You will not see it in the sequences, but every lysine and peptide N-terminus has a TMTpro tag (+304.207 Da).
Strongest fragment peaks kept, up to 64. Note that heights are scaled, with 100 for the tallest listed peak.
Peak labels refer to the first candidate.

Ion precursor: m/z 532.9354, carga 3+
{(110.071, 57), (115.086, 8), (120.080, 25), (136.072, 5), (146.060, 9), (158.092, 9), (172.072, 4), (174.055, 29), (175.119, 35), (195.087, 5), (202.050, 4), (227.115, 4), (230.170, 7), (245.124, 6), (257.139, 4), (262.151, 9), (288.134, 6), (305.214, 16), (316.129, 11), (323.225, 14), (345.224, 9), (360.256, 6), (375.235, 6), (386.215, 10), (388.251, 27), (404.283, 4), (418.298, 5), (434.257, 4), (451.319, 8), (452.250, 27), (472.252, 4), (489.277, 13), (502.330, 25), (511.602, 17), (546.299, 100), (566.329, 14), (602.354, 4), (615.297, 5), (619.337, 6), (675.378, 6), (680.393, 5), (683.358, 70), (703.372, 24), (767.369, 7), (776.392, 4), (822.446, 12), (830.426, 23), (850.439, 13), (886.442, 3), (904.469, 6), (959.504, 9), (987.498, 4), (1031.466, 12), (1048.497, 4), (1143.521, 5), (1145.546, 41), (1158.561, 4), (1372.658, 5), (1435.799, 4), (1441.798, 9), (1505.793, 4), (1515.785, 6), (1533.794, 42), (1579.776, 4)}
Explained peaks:
175.119 → y1+
262.151 → y2+
375.235 → y3+
489.277 → y4+
546.299 → y5+
683.358 → y6+
830.426 → y7+
1048.497 → y8+
1145.546 → y9+
452.250 → b1+
767.369 → b3+
158.092 → y1-NH3+
245.124 → y2-NH3+
472.252 → y4-NH3+
1031.466 → y8-NH3+
703.372 → b3-CH4SO+
850.439 → b4-CH4SO+
987.498 → b5-CH4SO+
1158.561 → b7-CH4SO+
511.602 → precursor-CH4SO+++
172.072 → GN internal
195.087 → HG internal
288.134 → PW[+31.9898]-CO internal
316.129 → PW[+31.9898] internal
110.071 → Imm-H
120.080 → Imm-F
305.214 → cleaved tag
Match: M[+15.9949]PW[+31.9898]FHGNISR (prob. 0.90)
Formula: C65[13C]7H106N18[15N]2O19S | Theoretical neutral mass: 1595.7839 Da | Precursor error: +0.3 ppm | Cleavages seen: 9 of 9 | From protein: Tyrosine-protein kinase SYK (Syk, P48025) | Location: 165-174 | Organism: Mus musculus

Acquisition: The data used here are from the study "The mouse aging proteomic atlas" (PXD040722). Sample from Mus musculus. Recorded for this sample: strain: C57BL/6J; genotype: wild type; mixed in run: ages 6, 15, 24 and 30 months. Proteins were subjected to digestion with trypsin. Data were collected on Orbitrap Fusion Lumos.